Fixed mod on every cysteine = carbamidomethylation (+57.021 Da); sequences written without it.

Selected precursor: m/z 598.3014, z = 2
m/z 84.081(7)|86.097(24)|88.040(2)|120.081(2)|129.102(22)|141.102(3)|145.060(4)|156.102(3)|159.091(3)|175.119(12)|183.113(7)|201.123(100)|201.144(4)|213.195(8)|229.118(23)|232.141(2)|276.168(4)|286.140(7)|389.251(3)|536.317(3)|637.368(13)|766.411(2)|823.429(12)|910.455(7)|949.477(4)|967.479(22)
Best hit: DLGSGETFLTR (secure)
Modified residues: none | Molecular formula: C51H82N14O19 | Matched intensity: 81% | Source protein: Large ribosomal subunit protein bL31B (rpmE2, A0A4Y4B7S2) | Location: 16-26 | Precursor neutral mass: 1194.588 Da
Labelled peaks:
175.119 y1
276.168 y2
389.251 y3
536.317 y4
637.368 y5
766.411 y6
823.429 y7
910.455 y8
967.479 y9
229.118 b2
286.140 b3
949.477 y9-H2O
88.040 a1
201.123 a2
145.060 GS internal
86.097 immonium L/I
120.081 immonium F

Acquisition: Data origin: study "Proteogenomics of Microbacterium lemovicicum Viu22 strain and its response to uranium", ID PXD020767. The sample is from Microbacterium sp. LEw-1055. Sample details: strain: Viu22. Enzyme: trypsin. Instrument | Q Exactive HF.